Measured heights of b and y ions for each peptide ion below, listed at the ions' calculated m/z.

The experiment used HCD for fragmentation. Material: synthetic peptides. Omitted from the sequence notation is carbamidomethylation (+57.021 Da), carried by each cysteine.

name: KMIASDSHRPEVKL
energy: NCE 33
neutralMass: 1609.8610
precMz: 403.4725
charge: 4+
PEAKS
132.10, 361 y1
260.14, 139 b2
260.20, 444 y2
293.18, 55 y5 2+
293.51, 194 y7 3+
322.52, 444 y8 3+
359.27, 166 y3
360.86, 361 y9 3+
371.23, 111 y6 2+
373.23, 444 b3
389.88, 111 y10 3+
439.76, 305 y7 2+
444.26, 305 b4
483.28, 416 y8 2+
494.93, 28 y13 3+
531.30, 55 b5
540.79, 250 y9 2+
584.31, 444 y10 2+
585.36, 83 y5
619.83, 999 y11 2+
626.81, 55 b11 2+
646.32, 111 b6
676.37, 166 y12 2+
741.46, 111 y6
878.52, 55 y7
965.55, 28 y8

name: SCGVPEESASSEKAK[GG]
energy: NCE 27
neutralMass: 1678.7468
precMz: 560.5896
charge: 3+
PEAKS
131.08, 30 y1 2+
248.07, 220 b2
261.16, 60 y1
305.09, 270 b3
332.19, 50 y2
338.68, 20 y5 2+
382.20, 60 y6 2+
404.16, 300 b4
417.72, 20 y7 2+
460.29, 70 y3
461.24, 20 y8 2+
501.21, 30 b5
589.33, 110 y4
638.80, 999 y11 2+
676.36, 240 y5
688.34, 40 y12 2+
716.85, 70 y13 2+
759.30, 80 b7
763.39, 430 y6
834.43, 110 y7
846.33, 50 b8
917.37, 30 b9
921.46, 100 y8
1050.51, 60 y9
1179.55, 20 y10
1276.60, 10 y11

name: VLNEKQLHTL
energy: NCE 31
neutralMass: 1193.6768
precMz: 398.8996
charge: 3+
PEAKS
132.10, 691 y1
233.15, 903 y2
370.21, 999 y3
491.77, 882 y8 2+
548.31, 733 y9 2+
739.45, 489 y6
868.49, 574 y7

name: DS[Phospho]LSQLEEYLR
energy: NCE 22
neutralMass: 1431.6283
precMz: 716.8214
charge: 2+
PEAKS
175.12, 330 y1
283.03, 90 b2
288.20, 170 y2
451.27, 270 y3
483.15, 120 b4
519.27, 80 y8 2+
580.31, 689 y4
709.35, 999 y5
822.44, 749 y6
853.33, 90 b7
950.49, 539 y7
1037.53, 969 y8

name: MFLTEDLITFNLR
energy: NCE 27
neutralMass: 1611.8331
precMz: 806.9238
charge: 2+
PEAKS
175.12, 60 y1
279.12, 939 b2
288.20, 50 y2
392.20, 300 b3
402.25, 160 y3
493.25, 140 b4
549.31, 280 y4
622.29, 40 b5
650.36, 869 y5
667.87, 50 y11 2+
737.32, 110 b6
741.40, 30 y12 2+
763.45, 639 y6
850.40, 120 b7
876.53, 320 y7
963.49, 40 b8
991.56, 609 y8
1064.53, 20 b9
1120.60, 589 y9
1221.65, 999 y10
1334.73, 480 y11
1481.80, 40 y12

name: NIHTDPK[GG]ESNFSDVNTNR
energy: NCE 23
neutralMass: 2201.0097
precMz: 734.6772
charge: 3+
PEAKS
175.12, 30 y1
228.13, 100 b2
289.16, 40 y2
365.19, 220 b3
390.21, 70 y3
460.73, 60 b7 2+
466.24, 90 b4
476.73, 30 y8 2+
504.25, 280 y4
525.25, 190 b8 2+
533.75, 50 y9 2+
568.77, 160 b9 2+
577.27, 70 y10 2+
581.27, 450 b5
603.32, 220 y5
625.79, 190 b10 2+
641.79, 30 y11 2+
678.32, 30 b6
699.33, 500 b11 2+
718.35, 360 y6
742.84, 170 b12 2+
800.36, 170 b13 2+
805.38, 999 y7
811.38, 659 y13 2+
849.89, 180 b14 2+
868.90, 90 y14 2+
906.91, 60 b15 2+
919.42, 340 y15 2+
952.45, 460 y8
957.43, 30 b16 2+
987.95, 450 y16 2+
1049.50, 70 b8
1066.49, 170 y9
1136.53, 50 b9
1153.52, 220 y10
1282.57, 90 y11

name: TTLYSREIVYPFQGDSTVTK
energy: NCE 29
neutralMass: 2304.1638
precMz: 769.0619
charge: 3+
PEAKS
147.11, 190 y1
203.10, 130 b2
248.16, 150 y2
426.22, 80 b7 2+
482.76, 120 b8 2+
532.29, 60 b9 2+
535.31, 120 y5
540.27, 819 y10 2+
621.80, 410 y11 2+
650.34, 100 y6
662.35, 60 b11 2+
707.36, 579 y7
722.38, 50 b6
835.42, 450 y8
851.43, 260 b7
964.51, 400 b8
982.48, 330 y9
995.50, 140 y17 2+
1052.04, 130 y18 2+
1063.58, 929 b9
1079.54, 999 y10
1226.64, 739 b10
1242.60, 90 y11
1470.76, 60 b12